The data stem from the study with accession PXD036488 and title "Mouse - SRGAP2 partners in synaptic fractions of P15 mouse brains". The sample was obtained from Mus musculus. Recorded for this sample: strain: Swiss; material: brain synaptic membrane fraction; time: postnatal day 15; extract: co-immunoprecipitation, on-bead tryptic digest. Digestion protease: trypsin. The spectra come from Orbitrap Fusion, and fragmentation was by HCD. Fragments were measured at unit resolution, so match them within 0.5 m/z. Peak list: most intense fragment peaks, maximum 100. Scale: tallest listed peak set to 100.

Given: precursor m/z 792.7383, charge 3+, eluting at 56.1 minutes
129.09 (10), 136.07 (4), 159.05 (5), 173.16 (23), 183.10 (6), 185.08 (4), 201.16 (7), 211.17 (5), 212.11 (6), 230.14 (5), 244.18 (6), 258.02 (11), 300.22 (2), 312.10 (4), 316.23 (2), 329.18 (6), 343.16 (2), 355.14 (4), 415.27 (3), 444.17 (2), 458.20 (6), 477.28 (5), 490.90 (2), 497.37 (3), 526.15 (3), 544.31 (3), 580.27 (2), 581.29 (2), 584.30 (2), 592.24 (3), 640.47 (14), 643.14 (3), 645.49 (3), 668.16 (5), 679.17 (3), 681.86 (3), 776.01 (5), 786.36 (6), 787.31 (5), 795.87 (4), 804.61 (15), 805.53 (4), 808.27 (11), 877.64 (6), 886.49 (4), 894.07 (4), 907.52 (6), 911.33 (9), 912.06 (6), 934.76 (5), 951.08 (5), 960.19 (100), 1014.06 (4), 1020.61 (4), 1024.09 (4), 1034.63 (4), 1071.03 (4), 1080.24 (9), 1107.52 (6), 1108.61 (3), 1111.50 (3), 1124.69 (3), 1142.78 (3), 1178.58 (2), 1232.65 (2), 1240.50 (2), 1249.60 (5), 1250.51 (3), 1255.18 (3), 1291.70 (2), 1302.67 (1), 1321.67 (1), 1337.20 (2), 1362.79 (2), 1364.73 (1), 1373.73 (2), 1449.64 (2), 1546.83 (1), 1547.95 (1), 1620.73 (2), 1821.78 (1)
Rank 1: TVQEPPGSMSIAASLVSEDTKTK (prob. 99%)
Mods: none
Elemental formula: C100H170N26O38S
Monoisotopic mass: 2375.1890 Da
Precursor error: +1.7 ppm
Bond coverage: 14 of 22
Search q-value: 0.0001
Protein match: RAB11-binding protein RELCH (Relch, Q148V7)
Location: 1171-1193
Taxon: Mus musculus
Measured neutral mass: 2375.193 Da
Order not shown by the fragments: T1-V2, P6-M9, S17-E18, T20-K23
Peaks accounted for:
960.19,y19 2+
173.16,a2
640.47,y19 3+
808.27,y7
129.09,y1-H2O
911.33,y18 2+
1080.24,y21-NH3 2+
201.16,b2
907.52,y8
183.10,b2-H2O
329.18,b3
1107.52,y10
458.20,b4
1249.60,y12
477.28,y4
776.01,b16-H2O 2+
312.10,b3-NH3
1020.61,y9
592.24,y5
1108.61,y10 isotope
1250.51,y12 isotope
681.86,y13 2+
1449.64,y14
1178.58,y11
1362.79,y13